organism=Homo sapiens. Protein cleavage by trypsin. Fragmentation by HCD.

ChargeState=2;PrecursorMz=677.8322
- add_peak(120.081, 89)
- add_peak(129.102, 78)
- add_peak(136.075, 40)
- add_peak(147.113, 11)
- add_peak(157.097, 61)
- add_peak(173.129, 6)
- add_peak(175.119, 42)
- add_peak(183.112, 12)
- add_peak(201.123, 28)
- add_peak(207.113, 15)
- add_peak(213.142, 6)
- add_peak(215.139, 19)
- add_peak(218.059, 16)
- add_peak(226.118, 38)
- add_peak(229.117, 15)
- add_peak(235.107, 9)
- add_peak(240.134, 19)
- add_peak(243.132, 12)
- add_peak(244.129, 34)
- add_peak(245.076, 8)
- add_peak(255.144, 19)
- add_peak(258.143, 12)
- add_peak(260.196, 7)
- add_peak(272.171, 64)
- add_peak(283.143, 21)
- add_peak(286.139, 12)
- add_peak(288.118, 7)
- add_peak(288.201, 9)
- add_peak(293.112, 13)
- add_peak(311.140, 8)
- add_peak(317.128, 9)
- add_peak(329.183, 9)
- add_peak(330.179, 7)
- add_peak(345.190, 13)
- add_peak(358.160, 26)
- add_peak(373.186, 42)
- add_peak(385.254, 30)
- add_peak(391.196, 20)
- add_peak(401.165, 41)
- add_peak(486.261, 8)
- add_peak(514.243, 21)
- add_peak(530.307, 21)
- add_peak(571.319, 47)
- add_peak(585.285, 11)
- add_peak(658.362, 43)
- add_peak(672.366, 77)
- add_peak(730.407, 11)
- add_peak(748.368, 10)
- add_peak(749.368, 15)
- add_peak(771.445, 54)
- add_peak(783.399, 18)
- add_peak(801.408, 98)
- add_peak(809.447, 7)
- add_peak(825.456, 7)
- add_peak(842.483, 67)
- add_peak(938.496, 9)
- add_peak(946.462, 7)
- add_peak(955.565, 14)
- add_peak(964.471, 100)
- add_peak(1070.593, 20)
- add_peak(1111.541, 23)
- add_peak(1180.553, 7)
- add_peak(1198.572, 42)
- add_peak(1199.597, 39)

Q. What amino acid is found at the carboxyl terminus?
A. Arginine (R).

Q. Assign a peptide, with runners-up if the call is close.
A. (+43.01)-LSFYETGEIPR, 0.99

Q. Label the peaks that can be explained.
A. 120.081 immonium F, 129.102 a_1, 136.075 immonium Y, 157.097 b_1, 175.119 y_1, 207.113 internal SF-CO, 215.139 internal EI-CO, 226.118 b_2-H2O, 235.107 internal SF, 243.132 internal EI, 244.129 b_2, 255.144 y_2-NH3, 272.171 y_2, 283.143 internal FY-CO, 288.118 internal ETG, 293.112 internal YE, 311.140 internal FY, 373.186 b_3-H2O, 385.254 y_3, 391.196 b_3, 571.319 y_5, 672.366 y_6, 783.399 y_7-H2O, 801.408 y_7, 946.462 y_8-H2O, 964.471 y_8, 1111.541 y_9, 1180.553 b_10, 1198.572 y_10

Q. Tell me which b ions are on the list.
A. b1, b2, b3 and b10.

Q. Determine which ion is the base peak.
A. At m/z 964.471: y_8, corresponding to the last 8 residues (YETGEIPR), charge 1+.

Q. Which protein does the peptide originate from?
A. Nucleolar protein 56 (NOP56, O00567), residues 405 to 415.

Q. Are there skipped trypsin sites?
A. No site was missed.